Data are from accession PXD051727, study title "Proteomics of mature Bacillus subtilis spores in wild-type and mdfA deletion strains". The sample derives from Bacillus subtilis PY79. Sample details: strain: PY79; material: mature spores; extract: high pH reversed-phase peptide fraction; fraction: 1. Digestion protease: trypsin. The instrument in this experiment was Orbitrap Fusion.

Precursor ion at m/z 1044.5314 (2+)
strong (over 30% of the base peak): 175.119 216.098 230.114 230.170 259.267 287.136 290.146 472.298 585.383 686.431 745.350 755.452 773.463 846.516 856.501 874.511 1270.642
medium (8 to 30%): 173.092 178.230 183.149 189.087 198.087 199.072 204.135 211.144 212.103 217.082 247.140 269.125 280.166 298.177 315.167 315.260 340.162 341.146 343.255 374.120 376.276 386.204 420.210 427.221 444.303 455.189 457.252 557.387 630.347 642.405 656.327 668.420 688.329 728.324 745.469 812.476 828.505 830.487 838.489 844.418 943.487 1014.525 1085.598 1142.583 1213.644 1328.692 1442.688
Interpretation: NTAVLFGDGAGAAVVGPVSDDR, probability 90%
PTMs: none
Calculated mass: 2087.0283 Da
From protein: Beta-ketoacyl-[acyl-carrier-protein] synthase III 1 (fabHA, O34746)
Species: Bacillus subtilis
Precursor neutral mass: 2087.048 Da
Explained peaks: 175.119 [y1], 198.087 [b2-H2O], 199.072 [b2-NH3], 216.098 [b2], 269.125 [b3-H2O], 287.136 [b3], 290.146 [y2], 386.204 [b4], 688.329 [y6], 728.324 [y7-NH3], 745.350 [y7], 844.418 [y8], 943.487 [y9], 1014.525 [y10], 1142.583 [y12], 1270.642 [y14], 1442.688 [y16]